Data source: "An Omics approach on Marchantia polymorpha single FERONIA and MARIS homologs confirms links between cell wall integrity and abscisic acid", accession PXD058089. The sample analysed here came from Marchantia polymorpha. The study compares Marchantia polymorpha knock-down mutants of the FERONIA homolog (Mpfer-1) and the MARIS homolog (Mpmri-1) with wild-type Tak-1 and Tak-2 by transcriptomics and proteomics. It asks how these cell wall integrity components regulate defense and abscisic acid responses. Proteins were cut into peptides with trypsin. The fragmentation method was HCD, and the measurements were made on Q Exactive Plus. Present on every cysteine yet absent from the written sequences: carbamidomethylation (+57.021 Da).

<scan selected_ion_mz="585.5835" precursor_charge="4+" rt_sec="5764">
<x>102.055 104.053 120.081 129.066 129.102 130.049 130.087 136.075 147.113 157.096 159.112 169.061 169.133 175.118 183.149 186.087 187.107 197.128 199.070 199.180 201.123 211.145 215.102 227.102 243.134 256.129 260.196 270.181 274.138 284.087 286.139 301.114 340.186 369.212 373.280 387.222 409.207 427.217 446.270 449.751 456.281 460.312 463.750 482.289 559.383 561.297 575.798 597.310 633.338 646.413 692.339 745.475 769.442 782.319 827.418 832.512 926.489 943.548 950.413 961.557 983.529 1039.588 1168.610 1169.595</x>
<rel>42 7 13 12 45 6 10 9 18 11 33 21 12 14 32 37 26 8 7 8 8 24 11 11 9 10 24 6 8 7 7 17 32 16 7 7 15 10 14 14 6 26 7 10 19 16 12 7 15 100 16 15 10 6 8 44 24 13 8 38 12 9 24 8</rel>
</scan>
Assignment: GQDVALKDVIEPLESVSVSIIK - 99%
Molecular formula: C104H179N25O35
Calculated monoisotopic mass: 2338.2995 Da
Matched intensity: 74%
Bond coverage: 16 of 21
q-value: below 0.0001
Protein match: PsbP C-terminal domain-containing protein (AXG93_698s1060, A0A176VFK9)
Residues: 116-137
Neutral mass: 2338.305 Da
Assignments: y6 646.413; y1-H2O 129.102; y8 832.512; immonium E 102.055; y9 961.557; b2 186.087; SV-CO internal 159.112; PL-CO internal 183.149; IEP internal 340.186; y4 460.312; SV internal 187.107; y2 260.196; b9 926.489; b11 1168.610; PL internal 211.145; b2-NH3 169.061; y5 559.383; y1 147.113; b3 301.114; y7 745.475; b12 2+ 633.338; y9-H2O 943.548; EP internal 227.102; DV internal 215.102; y1-NH3 130.087; PLES internal 427.217; SVS-H2O internal 256.129; IE internal 243.134; b10 1039.588; b8 827.418; SI internal 201.123; SVS internal 274.138; y3 373.280; b3-NH3 284.087; DVA internal 286.139; SVSI internal 387.222; b9 2+ 463.750; LKDV internal 456.281